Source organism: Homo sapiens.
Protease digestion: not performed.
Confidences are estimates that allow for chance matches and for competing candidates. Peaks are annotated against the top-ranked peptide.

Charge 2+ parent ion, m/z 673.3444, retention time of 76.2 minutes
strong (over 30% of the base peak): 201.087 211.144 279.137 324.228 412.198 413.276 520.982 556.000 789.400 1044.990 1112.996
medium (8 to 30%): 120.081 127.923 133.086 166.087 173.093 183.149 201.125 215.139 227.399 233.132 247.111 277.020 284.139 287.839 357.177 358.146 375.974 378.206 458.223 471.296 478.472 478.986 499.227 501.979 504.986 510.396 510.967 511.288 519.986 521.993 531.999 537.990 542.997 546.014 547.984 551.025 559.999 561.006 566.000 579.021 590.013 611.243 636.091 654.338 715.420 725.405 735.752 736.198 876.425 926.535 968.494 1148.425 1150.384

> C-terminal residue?
Residue: leucine or isoleucine (L/I).

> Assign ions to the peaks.
279.137 y2 +M(+15.99)L | 378.206 y3 +V | 789.400 y6 +PWQ | 876.425 y7 +S | 201.087 b2 +AE | 357.177 b4 +VG | 654.338 b7 +LSP | 968.494 b9 +WQ | 215.139 y2-CH4SO | 173.093 a2

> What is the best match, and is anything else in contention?
AEVGLSPWQVM(+15.99)L
Confidence in the match: very high

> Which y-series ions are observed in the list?
y2, y3, y6 and y7.

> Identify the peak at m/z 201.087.
The ion b2 gives the peak at m/z 201.087; it corresponds to the first 2 residues (AE), charge 1+.

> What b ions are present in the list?
b2, b4, b7 and b9.

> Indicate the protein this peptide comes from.
Prothrombin (F2, P00735, Bos taurus), residues 373 to 384.